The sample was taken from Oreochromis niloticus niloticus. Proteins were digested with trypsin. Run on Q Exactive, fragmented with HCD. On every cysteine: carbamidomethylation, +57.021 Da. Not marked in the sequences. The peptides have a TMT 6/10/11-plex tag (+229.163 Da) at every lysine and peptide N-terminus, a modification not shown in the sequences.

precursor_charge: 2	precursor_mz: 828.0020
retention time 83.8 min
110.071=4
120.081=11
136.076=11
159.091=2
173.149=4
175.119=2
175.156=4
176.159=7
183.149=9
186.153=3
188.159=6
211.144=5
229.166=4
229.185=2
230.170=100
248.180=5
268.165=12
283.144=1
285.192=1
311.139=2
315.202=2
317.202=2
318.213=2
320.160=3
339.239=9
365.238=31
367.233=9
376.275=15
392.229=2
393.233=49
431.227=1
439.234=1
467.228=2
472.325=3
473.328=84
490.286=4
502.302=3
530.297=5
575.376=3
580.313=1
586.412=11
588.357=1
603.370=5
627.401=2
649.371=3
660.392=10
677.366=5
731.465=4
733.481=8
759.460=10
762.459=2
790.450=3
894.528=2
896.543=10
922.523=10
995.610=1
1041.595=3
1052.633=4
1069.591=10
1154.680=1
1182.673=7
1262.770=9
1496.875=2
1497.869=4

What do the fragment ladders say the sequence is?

With a charge of 2+, the precursor at m/z 828.0020 amounts to 1653.989 Da as a neutral molecule.

For the y series, read from the C-terminus and start from water plus a proton (19.018):
y1 376.275: +357.257 = K(+229.16)
y2 473.328: +97.053 = P
y3 586.412: +113.084 = L/I
y4 733.481: +147.069 = F
y5 896.543: +163.062 = Y
y6 995.610: +99.067 = V
y7 1052.633: +57.023 = G
y9 1262.770: +210.137 = perhaps L/I + P (order unknown)
MH+ - last y ion: 392.23 = Y with the terminal +229.16

From a start of one proton (1.007), the b ions read from the N-terminal end:
b1 393.233: +392.226 = Y with the terminal +229.16
b2 490.286: +97.053 = P
b3 603.370: +113.084 = L/I
b4 660.392: +57.022 = G
b5 759.460: +99.068 = V
b6 922.523: +163.063 = Y
b7 1069.591: +147.068 = F
b8 1182.673: +113.082 = L/I
Spacing between the final b ion and MH+ minus water: 454.31 = perhaps K(+229.16) + P (order unknown)

We match the spectrum to YPLGVYFLPK, calculated mass 1653.990 Da. Caveat: nothing in these steps tells L from I.

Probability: 99%
Identified fragments:
376.275,y1
473.328,y2
586.412,y3
733.481,y4
896.543,y5
995.610,y6
1052.633,y7
1262.770,y9
393.233,b1
490.286,b2
603.370,b3
660.392,b4
759.460,b5
922.523,b6
1069.591,b7
1182.673,b8
365.238,a1
575.376,a3
731.465,a5
894.528,a6
1041.595,a7
1154.680,a8
183.149,int(PL-CO)
211.144,int(PL)
268.165,int(PLG)
283.144,int(YF-CO)
311.139,int(YF)
320.160,int(GVY)
367.233,int(PLGV)
467.228,int(GVYF)
530.297,int(PLGVY)
677.366,int(PLGVYF)
120.081,imm F
136.076,imm Y
230.170,cleaved tag